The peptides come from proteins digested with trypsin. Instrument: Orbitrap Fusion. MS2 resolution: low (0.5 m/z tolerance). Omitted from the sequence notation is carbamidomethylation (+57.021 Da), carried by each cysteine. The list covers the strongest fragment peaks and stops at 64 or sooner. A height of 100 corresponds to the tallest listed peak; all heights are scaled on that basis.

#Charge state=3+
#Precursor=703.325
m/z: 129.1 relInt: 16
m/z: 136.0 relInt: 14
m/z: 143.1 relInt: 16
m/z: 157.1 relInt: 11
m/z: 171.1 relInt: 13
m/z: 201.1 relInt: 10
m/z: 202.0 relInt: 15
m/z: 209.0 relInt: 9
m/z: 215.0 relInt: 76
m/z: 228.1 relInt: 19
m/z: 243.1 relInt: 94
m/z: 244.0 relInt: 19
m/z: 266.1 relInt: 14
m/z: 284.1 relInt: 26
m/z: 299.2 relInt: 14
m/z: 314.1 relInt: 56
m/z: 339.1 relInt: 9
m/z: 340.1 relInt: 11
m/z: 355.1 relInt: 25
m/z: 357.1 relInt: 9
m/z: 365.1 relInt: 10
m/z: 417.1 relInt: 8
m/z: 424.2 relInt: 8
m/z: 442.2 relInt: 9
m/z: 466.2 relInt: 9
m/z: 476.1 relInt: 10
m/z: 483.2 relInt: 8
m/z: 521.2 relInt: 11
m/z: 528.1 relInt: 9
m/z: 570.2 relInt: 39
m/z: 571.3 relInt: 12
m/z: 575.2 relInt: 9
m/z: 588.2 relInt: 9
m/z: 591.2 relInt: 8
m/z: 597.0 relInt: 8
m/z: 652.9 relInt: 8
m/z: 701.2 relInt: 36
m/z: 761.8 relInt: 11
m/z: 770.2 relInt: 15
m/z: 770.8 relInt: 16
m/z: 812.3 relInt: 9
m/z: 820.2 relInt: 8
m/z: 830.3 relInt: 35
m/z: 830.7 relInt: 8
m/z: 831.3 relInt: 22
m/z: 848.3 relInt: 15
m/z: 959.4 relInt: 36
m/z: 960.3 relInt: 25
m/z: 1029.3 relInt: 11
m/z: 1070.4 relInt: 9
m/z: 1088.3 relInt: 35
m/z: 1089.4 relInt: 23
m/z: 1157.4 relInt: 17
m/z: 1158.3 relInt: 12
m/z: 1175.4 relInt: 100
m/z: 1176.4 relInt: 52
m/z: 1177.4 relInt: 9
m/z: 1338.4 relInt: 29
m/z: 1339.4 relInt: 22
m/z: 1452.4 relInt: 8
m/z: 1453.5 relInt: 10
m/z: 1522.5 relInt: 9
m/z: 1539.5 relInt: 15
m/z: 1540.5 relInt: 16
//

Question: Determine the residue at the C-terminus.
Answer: It is lysine (K).

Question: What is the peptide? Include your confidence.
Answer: IEAVGVSNYSEEEMSQAHK - very high

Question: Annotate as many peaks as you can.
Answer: 284.1 y2, 355.1 y3, 483.2 y4, 570.2 y5, 701.2 y6, 830.3 y7, 959.4 y8, 1088.3 y9, 1175.4 y10, 588.2 y10 2+, 1338.4 y11, 1452.4 y12, 1539.5 y13, 770.8 y13 2+, 820.2 y14 2+, 848.3 y15 2+, 243.1 b2, 314.1 b3, 575.2 b11 2+, 129.1 y1-H2O, 266.1 y2-H2O, 466.2 y4-NH3, 812.3 y7-H2O, 1070.4 y9-H2O, 1157.4 y10-H2O, 1522.5 y13-NH3, 215.0 a2, 442.2 a5, 136.0 imm(Y), 571.3 y5 M+1, 960.3 y8 M+1, 1089.4 y9 M+1, 1158.3 y10-H2O M+1, 1176.4 y10 M+1, 1339.4 y11 M+1, 1540.5 y13 M+1

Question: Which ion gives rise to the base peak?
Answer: m/z 1175.4, ion y10, the last 10 residues (SEEEMSQAHK), charge 1+.

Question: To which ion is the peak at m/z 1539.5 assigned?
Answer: m/z 1539.5 is assigned as y13, that is, the last 13 residues (SNYSEEEMSQAHK), charge 1+.

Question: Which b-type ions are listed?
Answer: b2, b3 and b11.

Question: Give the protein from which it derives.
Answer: Aldo/keto reductase (Tery_0458, Q119A8), residues 146 to 164.